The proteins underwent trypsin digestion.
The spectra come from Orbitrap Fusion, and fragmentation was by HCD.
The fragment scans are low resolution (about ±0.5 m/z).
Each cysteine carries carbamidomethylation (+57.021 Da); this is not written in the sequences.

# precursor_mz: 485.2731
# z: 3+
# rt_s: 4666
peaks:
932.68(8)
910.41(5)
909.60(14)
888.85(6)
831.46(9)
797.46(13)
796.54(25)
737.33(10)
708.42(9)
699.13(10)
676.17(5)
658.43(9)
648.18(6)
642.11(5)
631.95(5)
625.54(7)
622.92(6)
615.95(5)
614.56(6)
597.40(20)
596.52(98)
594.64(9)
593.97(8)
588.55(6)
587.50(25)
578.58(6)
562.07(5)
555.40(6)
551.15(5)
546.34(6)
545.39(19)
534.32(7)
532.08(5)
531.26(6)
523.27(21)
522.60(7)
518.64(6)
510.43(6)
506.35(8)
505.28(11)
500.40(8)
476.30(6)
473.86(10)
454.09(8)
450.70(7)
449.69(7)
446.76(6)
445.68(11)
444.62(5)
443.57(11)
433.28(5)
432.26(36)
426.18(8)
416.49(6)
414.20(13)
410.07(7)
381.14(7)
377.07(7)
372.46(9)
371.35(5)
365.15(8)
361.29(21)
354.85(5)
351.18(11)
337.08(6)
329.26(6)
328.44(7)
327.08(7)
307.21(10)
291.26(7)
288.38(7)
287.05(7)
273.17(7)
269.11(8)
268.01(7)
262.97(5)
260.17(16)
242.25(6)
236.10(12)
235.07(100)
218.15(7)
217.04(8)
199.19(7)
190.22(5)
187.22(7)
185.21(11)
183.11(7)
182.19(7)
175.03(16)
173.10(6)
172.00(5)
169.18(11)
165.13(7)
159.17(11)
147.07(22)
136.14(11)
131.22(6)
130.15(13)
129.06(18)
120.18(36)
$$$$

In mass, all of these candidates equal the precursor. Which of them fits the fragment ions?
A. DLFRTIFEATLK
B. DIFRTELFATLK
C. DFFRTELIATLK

C

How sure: 99%
Matched peaks: 120.18 imm. F; 147.07 y1; 235.07 a2; 242.25 y2-18; 260.17 y2; 361.29 y3; 432.26 y4; 433.28 y4 13C; 523.27 y9^2; 545.39 y5; 546.34 y5 13C; 587.50 y10-18^2; 596.52 y10^2; 658.43 y6; 909.60 b7; 910.41 b7 13C